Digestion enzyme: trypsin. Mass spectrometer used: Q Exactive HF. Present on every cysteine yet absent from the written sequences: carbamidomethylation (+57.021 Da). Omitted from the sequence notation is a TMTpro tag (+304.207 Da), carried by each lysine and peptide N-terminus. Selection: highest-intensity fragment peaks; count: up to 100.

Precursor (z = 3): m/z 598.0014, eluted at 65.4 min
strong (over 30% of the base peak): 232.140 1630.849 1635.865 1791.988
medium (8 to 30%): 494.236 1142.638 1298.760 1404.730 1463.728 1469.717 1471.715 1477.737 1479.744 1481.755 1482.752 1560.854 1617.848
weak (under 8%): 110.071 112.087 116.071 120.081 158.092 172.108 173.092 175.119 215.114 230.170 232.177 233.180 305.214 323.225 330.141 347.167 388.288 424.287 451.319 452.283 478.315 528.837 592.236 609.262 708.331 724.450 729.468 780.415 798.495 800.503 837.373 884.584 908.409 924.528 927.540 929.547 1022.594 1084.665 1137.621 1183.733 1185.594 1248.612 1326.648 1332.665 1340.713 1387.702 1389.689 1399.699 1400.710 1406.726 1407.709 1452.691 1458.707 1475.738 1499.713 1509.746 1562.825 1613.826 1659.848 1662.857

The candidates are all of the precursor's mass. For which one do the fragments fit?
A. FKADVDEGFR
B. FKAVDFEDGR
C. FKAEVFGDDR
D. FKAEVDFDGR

Pick D, FKAEVDFDGR. Number of matched b and y ions: 8 for A, 11 for B, 12 for C and 16 for D.

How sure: secure
Peak annotations:
175.119,y1
232.140,y2
347.167,y3
494.236,y4
609.262,y5
708.331,y6
837.373,y7
908.409,y8
1340.713,y9
452.283,b1
884.584,b2
478.315,b3++
1084.665,b4
1183.733,b5
1298.760,b6
1560.854,b8
158.092,y1-NH3
215.114,y2-NH3
330.141,y3-NH3
592.236,y5-NH3
424.287,a1
1791.988,p
112.087,imm(R-NH3)
120.081,imm(F)
305.214,tag ion